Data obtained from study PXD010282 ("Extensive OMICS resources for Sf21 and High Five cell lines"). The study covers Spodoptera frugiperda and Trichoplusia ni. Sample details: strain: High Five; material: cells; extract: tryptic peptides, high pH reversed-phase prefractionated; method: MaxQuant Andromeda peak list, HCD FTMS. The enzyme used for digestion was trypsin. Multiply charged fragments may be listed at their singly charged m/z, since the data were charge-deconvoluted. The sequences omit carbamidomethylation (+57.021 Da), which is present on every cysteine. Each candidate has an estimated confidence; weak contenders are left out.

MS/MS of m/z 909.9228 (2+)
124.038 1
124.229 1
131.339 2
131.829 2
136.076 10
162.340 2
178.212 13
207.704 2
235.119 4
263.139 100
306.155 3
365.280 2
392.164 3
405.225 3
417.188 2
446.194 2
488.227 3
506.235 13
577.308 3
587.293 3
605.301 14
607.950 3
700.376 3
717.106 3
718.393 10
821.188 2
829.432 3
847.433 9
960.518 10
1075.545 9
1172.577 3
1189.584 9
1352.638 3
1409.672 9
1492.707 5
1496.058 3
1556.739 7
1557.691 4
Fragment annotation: immonium Y = 136.076, int PH = 235.119, y2 = 263.139, int APH = 306.155, y3-H2O = 392.164, int PHAV = 405.225, b4-H2O = 417.188, b5-H2O = 488.227, b5 = 506.235, a6 = 577.308, b6-H2O = 587.293, b6 = 605.301, b7-H2O = 700.376, b7 = 718.393, b8-H2O = 829.432, b8 = 847.433, b9 = 960.518, b10 = 1075.545, b11 = 1189.584, b12 = 1352.638, b13 = 1409.672, b14-CH4SO = 1492.707
Peptide: EAPHAVIELDNYGM[Oxidation]PF
Confidence: 99%
Other contenders: -
PTMs: oxidation on M14
Calculated mass: 1817.8294 Da
Precursor mass error: +0.9 ppm
Explained intensity: 82%
Bonds covered: 10 of 15
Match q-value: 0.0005
Precursor neutral mass: 1817.831 Da
Residues the ladder does not order: E1-A5, P15-F16